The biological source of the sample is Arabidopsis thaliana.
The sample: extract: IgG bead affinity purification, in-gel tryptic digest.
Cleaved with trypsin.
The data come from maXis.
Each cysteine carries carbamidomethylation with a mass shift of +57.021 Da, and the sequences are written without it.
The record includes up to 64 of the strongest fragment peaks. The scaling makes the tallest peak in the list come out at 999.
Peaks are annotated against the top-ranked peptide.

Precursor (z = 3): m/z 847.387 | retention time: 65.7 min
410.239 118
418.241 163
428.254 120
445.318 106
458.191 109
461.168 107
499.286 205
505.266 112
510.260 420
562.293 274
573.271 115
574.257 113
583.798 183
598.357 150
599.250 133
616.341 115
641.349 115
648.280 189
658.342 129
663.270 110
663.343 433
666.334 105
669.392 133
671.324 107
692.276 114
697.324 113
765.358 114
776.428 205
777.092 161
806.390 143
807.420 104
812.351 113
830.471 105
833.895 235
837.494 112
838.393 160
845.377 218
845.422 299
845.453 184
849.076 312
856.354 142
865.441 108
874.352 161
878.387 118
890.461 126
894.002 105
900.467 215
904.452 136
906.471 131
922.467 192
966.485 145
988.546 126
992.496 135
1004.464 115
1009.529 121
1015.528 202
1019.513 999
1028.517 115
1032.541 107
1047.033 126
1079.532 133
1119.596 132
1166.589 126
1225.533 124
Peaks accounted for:
461.168,b4-H2O
510.260,y10++
583.798,y11++
663.343,y5-NH3
833.895,y17++
856.354,b7-H2O
865.441,y8
874.352,b7
904.452,y9-H2O
922.467,y9
1019.513,y10
1166.589,y11
1225.533,b12-H2O
Rank 1: EGEYFTFPGGGTMFPGGAGQYIEK (tentative)